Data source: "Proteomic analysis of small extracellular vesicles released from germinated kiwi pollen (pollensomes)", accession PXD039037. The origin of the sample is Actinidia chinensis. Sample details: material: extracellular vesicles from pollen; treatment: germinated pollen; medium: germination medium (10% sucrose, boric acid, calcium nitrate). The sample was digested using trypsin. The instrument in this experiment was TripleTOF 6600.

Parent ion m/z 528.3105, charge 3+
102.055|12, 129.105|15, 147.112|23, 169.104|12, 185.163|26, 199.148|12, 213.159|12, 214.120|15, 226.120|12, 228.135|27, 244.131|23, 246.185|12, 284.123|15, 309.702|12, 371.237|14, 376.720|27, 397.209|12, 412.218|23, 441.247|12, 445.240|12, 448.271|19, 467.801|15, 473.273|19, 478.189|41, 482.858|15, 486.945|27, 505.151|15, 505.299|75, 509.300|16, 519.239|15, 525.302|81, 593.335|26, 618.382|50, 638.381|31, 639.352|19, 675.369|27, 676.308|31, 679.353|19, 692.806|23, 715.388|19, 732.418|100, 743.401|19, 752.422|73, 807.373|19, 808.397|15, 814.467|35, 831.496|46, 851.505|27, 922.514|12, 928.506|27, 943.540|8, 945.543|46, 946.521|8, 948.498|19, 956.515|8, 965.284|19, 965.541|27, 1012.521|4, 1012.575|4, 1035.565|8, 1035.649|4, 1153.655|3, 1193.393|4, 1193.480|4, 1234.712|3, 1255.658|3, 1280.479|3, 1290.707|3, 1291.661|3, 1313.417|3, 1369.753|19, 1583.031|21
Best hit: DKPAIINVNIGTTVK
Est. probability: 0.99
PTMs: none
Elemental formula: C70H123N19O22
Calculated mass: 1581.9090 Da
Share of listed intensity explained: 58%
Backbone bonds with an ion: 11 of 14
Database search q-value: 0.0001
Protein: Serine decarboxylase (CEY00_Acc11579, A0A2R6R2Q8)
Residues: 229-243
Fragment ions: {"147.112": "y1", "246.185": "y2", "448.271": "y4", "505.299": "y5", "618.382": "y6", "732.418": "y7", "831.496": "y8", "945.543": "y9", "473.273": "y9^2+", "244.131": "b2", "412.218": "b4", "525.302": "b5", "638.381": "b6", "752.422": "b7", "376.720": "b7^2+", "851.505": "b8", "965.541": "b9", "715.388": "y7-17", "814.467": "y8-17", "928.506": "y9-17", "226.120": "b2-18", "948.498": "b9-17", "214.120": "internal NV", "228.135": "internal IN", "441.247": "internal INVN"}